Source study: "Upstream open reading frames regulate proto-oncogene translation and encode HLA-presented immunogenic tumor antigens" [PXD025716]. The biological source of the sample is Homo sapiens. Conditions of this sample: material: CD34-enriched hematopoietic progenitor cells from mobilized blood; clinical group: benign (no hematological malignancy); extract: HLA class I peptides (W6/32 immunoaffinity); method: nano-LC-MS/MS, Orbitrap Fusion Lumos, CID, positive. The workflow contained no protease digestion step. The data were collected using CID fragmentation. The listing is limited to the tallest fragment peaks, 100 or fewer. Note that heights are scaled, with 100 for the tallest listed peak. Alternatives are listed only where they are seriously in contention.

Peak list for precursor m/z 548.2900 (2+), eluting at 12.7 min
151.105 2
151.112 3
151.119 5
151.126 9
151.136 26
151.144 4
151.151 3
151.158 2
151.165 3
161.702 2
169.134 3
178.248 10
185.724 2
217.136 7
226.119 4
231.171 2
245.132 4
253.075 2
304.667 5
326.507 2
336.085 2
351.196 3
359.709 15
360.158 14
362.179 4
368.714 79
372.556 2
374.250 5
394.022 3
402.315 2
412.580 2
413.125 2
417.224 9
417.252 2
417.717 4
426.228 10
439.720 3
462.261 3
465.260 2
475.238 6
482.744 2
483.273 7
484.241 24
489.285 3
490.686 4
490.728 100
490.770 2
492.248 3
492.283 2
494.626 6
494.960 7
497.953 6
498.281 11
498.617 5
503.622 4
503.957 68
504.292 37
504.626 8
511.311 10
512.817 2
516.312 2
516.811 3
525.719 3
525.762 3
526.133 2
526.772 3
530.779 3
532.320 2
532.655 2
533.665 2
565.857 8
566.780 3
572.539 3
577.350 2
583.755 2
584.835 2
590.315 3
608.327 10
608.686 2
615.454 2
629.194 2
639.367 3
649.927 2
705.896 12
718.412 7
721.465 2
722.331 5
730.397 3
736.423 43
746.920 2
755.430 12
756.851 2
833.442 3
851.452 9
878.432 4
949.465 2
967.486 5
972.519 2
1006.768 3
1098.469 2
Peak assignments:
374.25  y3 +RAK
511.31  y4 +H
639.37  y5 +Q
736.42  y6 +P
368.71  y6²⁺
851.45  y7 +D
426.23  y7²⁺
245.13  b2 +IM
360.16  b3 +D
722.33  b6 +PQH
878.43  b7 +R
439.72  b7²⁺
949.47  b8 +A
475.24  b8²⁺
833.44  y7-H2O
417.22  y7-H2O²⁺
417.72  y7-NH3²⁺
482.74  y8-H2O²⁺
217.14  a2
590.32  internal-PQHRA
Candidate peptides:
  IMDPQHRAK	99%
Molecular formula: C46H78N16O13S; Explained intensity: 29%; Protein's organism: Homo sapiens; Precursor neutral mass: 1094.565 Da